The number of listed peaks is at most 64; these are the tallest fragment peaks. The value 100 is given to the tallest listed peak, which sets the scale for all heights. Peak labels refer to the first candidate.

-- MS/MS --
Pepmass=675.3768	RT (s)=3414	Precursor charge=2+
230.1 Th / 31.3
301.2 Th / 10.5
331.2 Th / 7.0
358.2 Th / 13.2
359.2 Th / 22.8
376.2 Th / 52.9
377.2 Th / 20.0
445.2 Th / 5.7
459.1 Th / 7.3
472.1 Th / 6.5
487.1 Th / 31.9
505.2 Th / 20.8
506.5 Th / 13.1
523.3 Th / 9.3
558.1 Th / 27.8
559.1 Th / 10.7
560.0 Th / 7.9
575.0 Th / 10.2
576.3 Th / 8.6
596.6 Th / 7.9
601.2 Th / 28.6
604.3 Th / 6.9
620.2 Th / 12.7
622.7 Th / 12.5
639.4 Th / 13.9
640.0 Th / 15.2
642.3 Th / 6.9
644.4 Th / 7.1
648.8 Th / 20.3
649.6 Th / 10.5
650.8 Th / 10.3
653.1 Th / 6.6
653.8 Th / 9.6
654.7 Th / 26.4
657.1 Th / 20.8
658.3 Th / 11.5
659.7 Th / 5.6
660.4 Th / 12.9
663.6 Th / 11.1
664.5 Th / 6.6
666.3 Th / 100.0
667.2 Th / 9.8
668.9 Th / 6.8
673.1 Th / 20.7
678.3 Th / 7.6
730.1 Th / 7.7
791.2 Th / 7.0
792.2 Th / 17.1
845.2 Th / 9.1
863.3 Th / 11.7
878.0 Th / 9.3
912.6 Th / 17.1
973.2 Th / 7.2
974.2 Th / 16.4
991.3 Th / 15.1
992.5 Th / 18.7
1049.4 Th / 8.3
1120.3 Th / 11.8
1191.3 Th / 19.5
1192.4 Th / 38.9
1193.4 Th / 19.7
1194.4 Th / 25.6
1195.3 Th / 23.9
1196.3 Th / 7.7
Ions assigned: y1 +K[TMT6plex] 376.2; y2 +F 523.3; y3 +P 620.2; y5 +DG 792.2; y6 +A 863.3; y7 +E 992.5; y8 +G 1049.4; b3 +[TMT6plex]-AGE 487.1; b4 +A 558.1; b5 +D 673.1; b6 +G 730.1; b8 +PF 974.2; y2-H2O 505.2; a3 459.1; b2 or y1-H2O 358.2; parent-H2O++ 666.3; b4 M+1 559.1
Best match: [TMT6plex]-AGEADGPFK[TMT6plex] [almost certain, 99%]
Modifications: a TMT 6/10/11-plex tag on the N-terminus and a TMT 6/10/11-plex tag on K9; Theoretical neutral mass: 1348.7393 Da; Precursor error: -0.2 ppm; Explained intensity: 38%; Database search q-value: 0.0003; Source protein: Mannose-P-dolichol utilization defect 1 protein (Mpdu1, Q8R0J2); Location: 2-10; Organism: Mus musculus; Precursor neutral mass: 1348.739 Da

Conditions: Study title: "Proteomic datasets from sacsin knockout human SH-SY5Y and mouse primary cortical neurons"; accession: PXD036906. Sample species: Mus musculus. Digest: trypsin. The experiment used CID for fragmentation. The fragment scans are low resolution (about ±0.5 m/z).